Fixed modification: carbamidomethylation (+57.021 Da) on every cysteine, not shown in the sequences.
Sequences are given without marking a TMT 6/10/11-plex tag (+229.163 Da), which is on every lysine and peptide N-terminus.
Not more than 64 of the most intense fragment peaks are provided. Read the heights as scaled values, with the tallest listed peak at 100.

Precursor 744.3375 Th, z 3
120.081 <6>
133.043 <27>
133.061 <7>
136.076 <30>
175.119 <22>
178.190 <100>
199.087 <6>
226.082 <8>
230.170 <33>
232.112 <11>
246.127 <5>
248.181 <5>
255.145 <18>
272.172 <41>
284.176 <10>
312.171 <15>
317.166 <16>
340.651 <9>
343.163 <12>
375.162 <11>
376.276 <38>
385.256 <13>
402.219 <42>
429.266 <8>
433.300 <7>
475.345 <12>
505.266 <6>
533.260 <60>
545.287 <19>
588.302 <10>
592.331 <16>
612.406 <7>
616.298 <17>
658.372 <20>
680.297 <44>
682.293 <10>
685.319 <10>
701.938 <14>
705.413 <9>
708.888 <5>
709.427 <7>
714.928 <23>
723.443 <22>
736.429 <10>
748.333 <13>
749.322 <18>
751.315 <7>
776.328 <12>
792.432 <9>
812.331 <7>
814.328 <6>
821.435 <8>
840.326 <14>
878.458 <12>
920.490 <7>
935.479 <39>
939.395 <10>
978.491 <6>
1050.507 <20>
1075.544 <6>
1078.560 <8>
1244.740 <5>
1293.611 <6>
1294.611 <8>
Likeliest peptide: GDMM[+15.9949]CVNQN[+0.9840]GGYLCIPR
Confidence: near certain
Modified residues: oxidation on M4 and deamidation on N9
Mass error: +2.9 ppm
Share of listed intensity explained: 49%
Bonds covered: 14 of 16
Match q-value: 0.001
Protein: Fibulin-5 (FBLN5, Q9UBX5)
Position in protein: 55-71
Protein's organism: Homo sapiens
Measured neutral mass: 2229.991 Da
Order taken from the database: G1-D2, N7-Q8
Peak assignments: 133.04 (Imm-C(cam)), 136.08 (Imm-Y), 175.12 (y1), 230.17 (intact tag), 255.15 (y2-NH3), 272.17 (y2), 385.26 (y3), 402.22 (b2), 505.27 (a3), 533.26 (b3), 545.29 (y4), 616.30 (b4-CH4SO), 658.37 (y5), 680.30 (b4), 776.33 (b5-CH4SO), 812.33 (a5), 821.44 (y6), 840.33 (b5), 878.46 (y7), 935.48 (y8), 939.40 (b6), 1050.51 (y9)

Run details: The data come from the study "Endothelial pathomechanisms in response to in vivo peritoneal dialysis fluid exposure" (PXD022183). Material from Homo sapiens was analysed. Micro-dissected arteriolar rings lysed in urea/thiourea/CHAPS buffer, FASP tryptic digestion, TMT 10-plex labelling, pooled, high-pH reverse-phase offline fractionation, low-pH nano-LC-MS/MS with data-dependent top-15 HCD on Orbitrap. enzyme=trypsin. Tandem mass spectra were obtained on Q Exactive by means of HCD fragmentation.